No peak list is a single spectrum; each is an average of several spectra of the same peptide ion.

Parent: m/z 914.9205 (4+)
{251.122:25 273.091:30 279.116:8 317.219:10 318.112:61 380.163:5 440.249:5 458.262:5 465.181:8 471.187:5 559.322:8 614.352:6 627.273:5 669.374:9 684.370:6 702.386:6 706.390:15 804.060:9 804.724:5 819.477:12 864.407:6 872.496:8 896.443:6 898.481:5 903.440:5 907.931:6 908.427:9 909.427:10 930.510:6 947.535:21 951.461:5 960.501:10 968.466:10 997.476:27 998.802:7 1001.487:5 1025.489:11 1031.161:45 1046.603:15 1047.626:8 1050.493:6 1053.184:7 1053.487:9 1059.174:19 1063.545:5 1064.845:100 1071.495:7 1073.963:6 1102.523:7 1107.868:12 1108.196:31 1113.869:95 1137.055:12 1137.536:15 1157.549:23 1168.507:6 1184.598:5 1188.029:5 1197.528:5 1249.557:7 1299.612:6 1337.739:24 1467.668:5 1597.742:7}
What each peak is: [(614.35, "y_6"), (960.50, "y_10"), (1184.60, "y_12"), (1299.61, "y_13"), (1001.49, "y_19(2+)"), (1137.06, "y_22(2+)"), (804.06, "y_23(3+)"), (1050.49, "y_20-NH3(2+)")]
Proposed sequence: E(-18.01)GAVRC(+57.02)MQMAMHGVDTPIDYLN(+0.98)SHGTSTPVGDVK
Conf.: 60%
Other contenders: n/a

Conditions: Sample species: Escherichia coli. How were the ions fragmented? By HCD.